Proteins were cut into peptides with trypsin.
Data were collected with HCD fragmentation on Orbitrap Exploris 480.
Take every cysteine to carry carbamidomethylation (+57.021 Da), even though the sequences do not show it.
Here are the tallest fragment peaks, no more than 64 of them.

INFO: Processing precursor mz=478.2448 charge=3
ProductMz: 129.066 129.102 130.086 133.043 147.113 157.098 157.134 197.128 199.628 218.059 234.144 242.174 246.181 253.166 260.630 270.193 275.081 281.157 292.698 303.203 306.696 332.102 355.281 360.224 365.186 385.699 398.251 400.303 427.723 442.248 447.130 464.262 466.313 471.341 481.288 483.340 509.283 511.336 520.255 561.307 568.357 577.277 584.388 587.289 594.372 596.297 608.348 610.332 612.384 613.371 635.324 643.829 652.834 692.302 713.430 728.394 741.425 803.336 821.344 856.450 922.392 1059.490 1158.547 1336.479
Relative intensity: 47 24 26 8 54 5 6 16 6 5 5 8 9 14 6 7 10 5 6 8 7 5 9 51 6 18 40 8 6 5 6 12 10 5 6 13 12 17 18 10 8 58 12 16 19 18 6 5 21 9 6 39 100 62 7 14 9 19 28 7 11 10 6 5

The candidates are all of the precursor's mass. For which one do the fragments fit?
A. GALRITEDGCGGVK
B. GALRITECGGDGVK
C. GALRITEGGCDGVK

GALRITEDGCGGVK, choice A. Matched b and y fragment ions: 20 for A, 15 for B and 15 for C.

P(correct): 99%
Annotated peaks:
b2 129.066
y1-H2O 129.102
y1-NH3 130.086
imm C(cam) 133.043
y1 147.113
int(GV) 157.098
b4^2+ 199.628
int(GC) 218.059
y2 246.181
y5^2+ 260.630
int(LR) 270.193
int(GCG) 275.081
y3 303.203
b6^2+ 306.696
int(GCGG) 332.102
y4 360.224
b4 398.251
a5 483.340
b5 511.336
y5 520.255
y6 577.277
a6 584.388
y11-H2O^2+ 587.289
b6-H2O 594.372
y11^2+ 596.297
b6 612.384
y12-H2O^2+ 643.829
y12^2+ 652.834
y7 692.302
a7 713.430
b7 741.425
y8-H2O 803.336
y8 821.344
b8 856.450
y9 922.392